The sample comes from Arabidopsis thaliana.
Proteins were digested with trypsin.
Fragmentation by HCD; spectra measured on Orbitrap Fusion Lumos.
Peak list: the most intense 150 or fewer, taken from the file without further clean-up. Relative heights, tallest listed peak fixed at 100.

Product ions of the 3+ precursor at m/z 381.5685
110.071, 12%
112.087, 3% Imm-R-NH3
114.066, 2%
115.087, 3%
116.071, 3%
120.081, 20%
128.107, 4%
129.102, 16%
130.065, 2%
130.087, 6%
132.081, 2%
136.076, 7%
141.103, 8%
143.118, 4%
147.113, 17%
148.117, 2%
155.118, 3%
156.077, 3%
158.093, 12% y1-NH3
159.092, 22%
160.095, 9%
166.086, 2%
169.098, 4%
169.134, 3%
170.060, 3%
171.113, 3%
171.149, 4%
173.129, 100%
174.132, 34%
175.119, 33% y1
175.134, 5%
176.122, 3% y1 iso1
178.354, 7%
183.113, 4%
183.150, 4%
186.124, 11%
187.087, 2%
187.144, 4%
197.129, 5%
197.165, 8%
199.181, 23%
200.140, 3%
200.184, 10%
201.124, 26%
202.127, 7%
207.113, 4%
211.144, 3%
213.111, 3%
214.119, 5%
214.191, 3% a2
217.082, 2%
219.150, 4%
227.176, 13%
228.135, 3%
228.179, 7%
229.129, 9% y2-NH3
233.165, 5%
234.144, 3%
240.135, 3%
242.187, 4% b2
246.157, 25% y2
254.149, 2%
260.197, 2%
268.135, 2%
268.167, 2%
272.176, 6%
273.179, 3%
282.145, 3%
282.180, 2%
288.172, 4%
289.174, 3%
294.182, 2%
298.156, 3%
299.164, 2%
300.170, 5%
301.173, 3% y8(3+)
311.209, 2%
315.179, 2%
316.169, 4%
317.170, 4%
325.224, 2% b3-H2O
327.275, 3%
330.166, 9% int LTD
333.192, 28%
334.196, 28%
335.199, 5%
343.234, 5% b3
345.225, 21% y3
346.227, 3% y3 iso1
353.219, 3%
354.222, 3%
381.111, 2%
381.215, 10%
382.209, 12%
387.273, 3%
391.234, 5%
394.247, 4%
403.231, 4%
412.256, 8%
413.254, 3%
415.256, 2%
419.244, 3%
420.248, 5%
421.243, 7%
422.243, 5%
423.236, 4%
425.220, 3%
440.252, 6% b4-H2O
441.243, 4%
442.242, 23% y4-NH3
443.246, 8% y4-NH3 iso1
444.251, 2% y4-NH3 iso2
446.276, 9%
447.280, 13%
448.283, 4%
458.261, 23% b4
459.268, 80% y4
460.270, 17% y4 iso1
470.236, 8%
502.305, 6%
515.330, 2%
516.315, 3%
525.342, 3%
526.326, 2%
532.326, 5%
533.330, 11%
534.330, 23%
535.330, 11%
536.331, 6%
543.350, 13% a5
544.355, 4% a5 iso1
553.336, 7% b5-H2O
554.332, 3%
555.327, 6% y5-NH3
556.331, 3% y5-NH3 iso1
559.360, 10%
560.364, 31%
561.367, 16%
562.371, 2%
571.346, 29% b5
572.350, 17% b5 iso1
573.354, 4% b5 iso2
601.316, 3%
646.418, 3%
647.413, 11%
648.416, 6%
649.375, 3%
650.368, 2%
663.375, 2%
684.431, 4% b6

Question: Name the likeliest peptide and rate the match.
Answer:
1. KLTDLLNVAR | 99%